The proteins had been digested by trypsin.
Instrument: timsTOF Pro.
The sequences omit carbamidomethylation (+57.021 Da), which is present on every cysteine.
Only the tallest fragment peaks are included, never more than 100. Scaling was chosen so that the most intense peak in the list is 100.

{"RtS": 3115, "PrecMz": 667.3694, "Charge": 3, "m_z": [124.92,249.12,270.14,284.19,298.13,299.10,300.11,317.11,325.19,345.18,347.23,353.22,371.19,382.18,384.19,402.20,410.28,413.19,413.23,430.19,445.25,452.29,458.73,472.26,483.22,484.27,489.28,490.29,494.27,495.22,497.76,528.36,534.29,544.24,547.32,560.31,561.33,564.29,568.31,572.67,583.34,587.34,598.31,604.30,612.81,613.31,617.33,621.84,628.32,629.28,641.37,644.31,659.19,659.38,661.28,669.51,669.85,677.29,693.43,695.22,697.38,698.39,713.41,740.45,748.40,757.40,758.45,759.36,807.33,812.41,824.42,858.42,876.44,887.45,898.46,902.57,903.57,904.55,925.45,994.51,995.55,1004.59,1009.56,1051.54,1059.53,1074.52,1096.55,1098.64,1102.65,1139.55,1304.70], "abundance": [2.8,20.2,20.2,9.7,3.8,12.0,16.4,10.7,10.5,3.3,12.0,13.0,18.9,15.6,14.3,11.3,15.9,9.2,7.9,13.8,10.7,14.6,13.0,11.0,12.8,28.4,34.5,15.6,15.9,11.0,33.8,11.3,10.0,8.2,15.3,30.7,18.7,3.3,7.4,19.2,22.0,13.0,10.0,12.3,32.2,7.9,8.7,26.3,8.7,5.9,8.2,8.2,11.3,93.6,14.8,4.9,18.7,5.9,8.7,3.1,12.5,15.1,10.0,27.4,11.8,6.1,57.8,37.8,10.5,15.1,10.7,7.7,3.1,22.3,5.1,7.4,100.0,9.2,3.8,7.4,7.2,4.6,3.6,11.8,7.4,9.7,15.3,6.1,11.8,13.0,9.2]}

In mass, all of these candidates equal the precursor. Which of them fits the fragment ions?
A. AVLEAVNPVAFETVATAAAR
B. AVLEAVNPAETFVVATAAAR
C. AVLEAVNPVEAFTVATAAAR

Option B. Compare the matched b and y ions: 7 for A, 10 for B and 7 for C.

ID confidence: high, 99%
Annotated peaks: 413.23 -> b4+; 484.27 -> b5+; 489.28 -> y5+; 560.31 -> y6+; 568.31 -> y11++; 583.34 -> b6+; 641.37 -> y7-H2O+; 659.38 -> y7+; 697.38 -> b7+; 740.45 -> y8-H2O+; 758.45 -> y8+; 994.51 -> b10+